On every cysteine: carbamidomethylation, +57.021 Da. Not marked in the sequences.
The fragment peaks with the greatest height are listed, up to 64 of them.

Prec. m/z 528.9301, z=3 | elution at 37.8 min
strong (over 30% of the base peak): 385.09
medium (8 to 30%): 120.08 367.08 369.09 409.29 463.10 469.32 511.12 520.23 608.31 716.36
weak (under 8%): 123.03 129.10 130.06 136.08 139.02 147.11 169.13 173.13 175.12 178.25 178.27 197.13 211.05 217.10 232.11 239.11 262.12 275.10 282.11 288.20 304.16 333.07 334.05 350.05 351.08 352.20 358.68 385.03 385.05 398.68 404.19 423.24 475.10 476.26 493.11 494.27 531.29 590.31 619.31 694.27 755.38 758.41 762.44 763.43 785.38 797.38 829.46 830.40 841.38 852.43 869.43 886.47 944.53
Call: HTLAANFNPVSEER [very strong]
Mods: none | Calculated mass: 1583.7692 Da | Explained intensity: 30% | Bonds covered: 11 of 13 | Source protein: Cation-dependent mannose-6-phosphate receptor (M6pr, P24668) | Protein positions: 149-162 | Organism: Mus musculus | Residues the ladder does not order: H1-T2, S11-E12
Fragment matches: 175.12 y1 | 304.16 y2 | 520.23 y4 | 619.31 y5 | 716.36 y6 | 358.68 y6^2 | 830.40 y7 | 239.11 b2 | 352.20 b3 | 423.24 b4 | 494.27 b5 | 608.31 b6 | 755.38 b7 | 869.43 b8 | 476.26 b5-H2O | 590.31 b6-H2O | 404.19 internal AANF | 120.08 imm(F)

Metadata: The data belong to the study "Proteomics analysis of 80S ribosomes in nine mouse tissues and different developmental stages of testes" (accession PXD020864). This sample is of Mus musculus origin. The sample: material: testis; time: adult; extract: 80S ribosome (monosome) proteins. Digestion: trypsin. Data were collected with HCD fragmentation on Orbitrap Fusion Lumos.